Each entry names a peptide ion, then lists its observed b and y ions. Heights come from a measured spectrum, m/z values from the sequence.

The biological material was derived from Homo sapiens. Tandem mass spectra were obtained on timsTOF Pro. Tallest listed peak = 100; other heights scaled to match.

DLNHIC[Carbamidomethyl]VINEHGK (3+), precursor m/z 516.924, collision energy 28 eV
```text
297.156(68.8) b5++,
341.193(44.4) y3,
480.220(50.0) b4,
584.279(78.1) y5,
593.304(100.0) b5,
603.806(95.6) y10++,
660.828(90.0) y11++,
697.363(37.5) y6,
753.335(13.7) b6,
796.431(48.8) y7,
852.403(59.4) b7,
956.462(65.0) y8,
1069.546(47.5) y9
```

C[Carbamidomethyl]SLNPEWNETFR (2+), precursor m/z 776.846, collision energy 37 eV
```text
248.070(70.0) b2,
361.154(25.4) b3,
475.197(51.6) b4,
552.278(41.5) y4,
666.321(40.8) y5,
701.292(100.0) b6,
852.400(97.7) y6,
887.372(82.3) b7,
981.442(81.5) y7,
1078.495(90.8) y8,
1192.538(44.6) y9
```

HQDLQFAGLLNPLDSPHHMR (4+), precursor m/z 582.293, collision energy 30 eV
```text
266.125(40.4) b2,
311.651(73.8) b5++,
381.152(51.4) b3,
385.185(69.4) b6++,
420.704(26.2) b7++,
440.198(62.8) y7++,
443.218(37.2) y3,
449.214(60.6) b8++,
494.236(42.1) b4,
496.740(56.8) y8++,
545.267(41.5) y9++,
580.277(34.4) y4,
602.288(86.3) y10++,
622.294(100.0) b5,
658.830(41.0) y11++,
677.330(32.8) y5,
715.372(59.0) y12++,
743.883(84.1) y13++,
764.362(16.4) y6,
769.363(52.4) b6,
779.401(35.0) y14++,
840.400(47.0) b7,
879.389(46.5) y7,
897.421(12.6) b8,
992.473(51.9) y8,
1010.505(10.4) b9,
1089.526(59.6) y9,
1203.569(32.3) y10
```

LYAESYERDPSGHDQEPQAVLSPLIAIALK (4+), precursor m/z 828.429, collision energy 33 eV
```text
419.792(81.2) y8++,
463.308(62.5) y9++,
515.355(96.9) y5,
628.439(60.2) y6,
717.458(69.5) y14++,
741.523(46.1) y7,
838.576(100.0) y8,
925.608(43.8) y9,
939.400(85.9) b16++,
1038.692(25.0) y10,
1051.956(43.8) b18++,
1087.475(99.2) b19++,
1127.500(60.2) b9,
1137.009(60.2) b20++,
1137.760(36.7) y11,
1208.798(43.0) y12,
1237.067(40.6) b22++
```

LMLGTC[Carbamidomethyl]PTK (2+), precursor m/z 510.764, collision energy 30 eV
```text
245.132(67.9) b2,
248.160(51.8) y2,
345.213(95.3) y3,
505.244(63.2) y4,
663.313(100.0) y6,
773.368(49.2) b7,
776.397(72.0) y7,
907.438(30.6) y8
```

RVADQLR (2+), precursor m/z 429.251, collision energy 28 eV
```text
327.214(31.8) b3,
416.262(31.8) y3,
442.241(52.9) b4,
531.289(31.8) y4,
570.299(100.0) b5,
602.326(48.6) y5,
683.383(32.9) b6,
701.394(50.6) y6
```